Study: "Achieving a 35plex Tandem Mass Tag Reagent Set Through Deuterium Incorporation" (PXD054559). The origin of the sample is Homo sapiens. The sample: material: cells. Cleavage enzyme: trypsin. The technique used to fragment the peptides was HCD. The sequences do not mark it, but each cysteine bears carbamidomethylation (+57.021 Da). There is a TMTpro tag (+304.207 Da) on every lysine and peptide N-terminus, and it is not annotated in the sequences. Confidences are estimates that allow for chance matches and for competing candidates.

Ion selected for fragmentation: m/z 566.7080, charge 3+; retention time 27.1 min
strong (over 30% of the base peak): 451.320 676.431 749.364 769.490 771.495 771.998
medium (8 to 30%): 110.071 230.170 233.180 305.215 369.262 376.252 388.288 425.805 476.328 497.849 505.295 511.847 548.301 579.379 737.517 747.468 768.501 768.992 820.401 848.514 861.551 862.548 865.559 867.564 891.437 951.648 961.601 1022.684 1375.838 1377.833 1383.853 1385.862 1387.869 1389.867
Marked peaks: y(1) (451.320), y(2) (579.379), y(3) (676.431), y(4) (747.468), y(5) (848.514), y(6) (961.601), b(1) (737.517), b(1)^2 (369.262), b(2)^2 (425.805), b(3) (951.648), b(3)^2 (476.328), b(4) (1022.684), b(4)^2 (511.847), tag ion (305.215)
Leading candidate: KLTAPQK (confident)
Molecular formula: C59[13C]21H139N13[15N]6O19
Error: +0.0 ppm
Species: Homo sapiens
Stretches of unproven order: none